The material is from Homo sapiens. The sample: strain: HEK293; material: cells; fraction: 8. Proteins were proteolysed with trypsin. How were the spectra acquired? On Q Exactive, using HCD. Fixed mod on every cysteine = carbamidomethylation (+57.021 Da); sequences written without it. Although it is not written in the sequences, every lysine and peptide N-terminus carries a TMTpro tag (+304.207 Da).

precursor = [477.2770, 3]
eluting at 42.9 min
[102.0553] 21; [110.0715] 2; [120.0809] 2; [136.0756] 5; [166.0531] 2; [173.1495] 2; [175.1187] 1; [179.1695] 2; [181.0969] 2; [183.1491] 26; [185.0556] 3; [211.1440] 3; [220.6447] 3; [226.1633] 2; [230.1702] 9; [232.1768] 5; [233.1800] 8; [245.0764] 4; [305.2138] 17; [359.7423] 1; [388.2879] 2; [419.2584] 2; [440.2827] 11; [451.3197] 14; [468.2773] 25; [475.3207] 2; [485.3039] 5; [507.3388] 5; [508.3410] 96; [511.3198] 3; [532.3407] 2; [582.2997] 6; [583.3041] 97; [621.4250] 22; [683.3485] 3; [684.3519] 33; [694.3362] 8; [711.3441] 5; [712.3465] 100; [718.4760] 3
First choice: YDEPLGK
Estimated confidence: 99%
Modified residues: only the fixed ones; Elemental formula: C53[13C]14H106N10[15N]4O19; Calculated mass: 1428.8110 Da; Error: -1.3 ppm; Bonds covered: 6 of 6; Source protein: Tubulin-folding cofactor B (TBCB, Q99426); Residues: 197-203; Protein's organism: Homo sapiens; Observed mass: 1428.809 Da
Annotated peaks:
[102.0553] 21 "imm(E)"; [110.0715] 2 "?"; [120.0809] 2 "?"; [136.0756] 5 "imm(Y)"; [166.0531] 2 "?"; [173.1495] 2 "?"; [175.1187] 1 "?"; [179.1695] 2 "?"; [181.0969] 2 "?"; [183.1491] 26 "int. PL-28"; [185.0556] 3 "?"; [211.1440] 3 "int. PL"; [220.6447] 3 "?"; [226.1633] 2 "y1^2+"; [230.1702] 9 "?"; [232.1768] 5 "?"; [233.1800] 8 "?"; [245.0764] 4 "int. DE"; [305.2138] 17 "intact tag"; [359.7423] 1 "y4^2+"; [388.2879] 2 "?"; [419.2584] 2 "?"; [440.2827] 11 "a1"; [451.3197] 14 "y1"; [468.2773] 25 "b1"; [475.3207] 2 "?"; [485.3039] 5 "?"; [507.3388] 5 "?"; [508.3410] 96 "y2"; [511.3198] 3 "?"; [532.3407] 2 "?"; [582.2997] 6 "?"; [583.3041] 97 "b2"; [621.4250] 22 "y3"; [683.3485] 3 "?"; [684.3519] 33 "a3"; [694.3362] 8 "b3-18"; [711.3441] 5 "?"; [712.3465] 100 "b3"; [718.4760] 3 "y4"